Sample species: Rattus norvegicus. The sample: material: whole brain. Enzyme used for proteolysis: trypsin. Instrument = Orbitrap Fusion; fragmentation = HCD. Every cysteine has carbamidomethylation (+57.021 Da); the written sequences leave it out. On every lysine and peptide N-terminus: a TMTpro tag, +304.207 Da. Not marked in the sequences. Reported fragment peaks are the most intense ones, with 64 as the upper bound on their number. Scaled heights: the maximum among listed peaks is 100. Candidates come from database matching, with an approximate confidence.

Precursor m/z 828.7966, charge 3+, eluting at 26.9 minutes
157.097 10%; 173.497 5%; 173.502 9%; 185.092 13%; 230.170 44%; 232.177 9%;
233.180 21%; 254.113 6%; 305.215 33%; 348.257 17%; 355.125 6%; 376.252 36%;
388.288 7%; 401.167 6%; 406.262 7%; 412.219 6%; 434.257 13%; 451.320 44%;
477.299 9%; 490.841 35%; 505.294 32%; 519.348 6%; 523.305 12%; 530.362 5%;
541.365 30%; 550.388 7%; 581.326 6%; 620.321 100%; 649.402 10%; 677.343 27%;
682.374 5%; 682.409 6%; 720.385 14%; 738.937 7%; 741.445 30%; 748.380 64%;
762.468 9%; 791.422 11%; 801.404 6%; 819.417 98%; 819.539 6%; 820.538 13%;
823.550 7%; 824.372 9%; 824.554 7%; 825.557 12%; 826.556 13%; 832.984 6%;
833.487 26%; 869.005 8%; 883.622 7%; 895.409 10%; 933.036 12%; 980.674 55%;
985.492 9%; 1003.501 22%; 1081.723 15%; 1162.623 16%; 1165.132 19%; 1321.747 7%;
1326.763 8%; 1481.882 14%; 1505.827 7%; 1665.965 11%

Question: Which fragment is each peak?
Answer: y1 = 451.320; y2 = 883.622; y3 = 980.674; y3++ = 490.841; y4 = 1081.723; y4++ = 541.365; y6++ = 649.402; y8 = 1481.882; y8++ = 741.445; y10 = 1665.965; y10++ = 833.487; y11++ = 869.005; y13++ = 933.036; b1 = 376.252; b2 = 505.294; b3 = 620.321; b4 = 677.343; b5 = 748.380; b6 = 819.417; b8 = 1003.501; b6-H2O = 801.404; b8-H2O = 985.492; a1 = 348.257; a2 = 477.299; a5 = 720.385; a6 = 791.422; int. PS-CO = 157.097; int. PS = 185.092; int. PSSE = 401.167; int. PK = 530.362; cleaved tag = 305.215

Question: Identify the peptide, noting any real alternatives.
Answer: {"AEDGAAPSPSSETPKK": "99%"}

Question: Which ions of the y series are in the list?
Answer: y1, y2, y3, y4, y6, y8, y10, y11 and y13.

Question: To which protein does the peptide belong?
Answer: Myristoylated alanine-rich C-kinase substrate (Marcks, P30009), residues 131 to 146.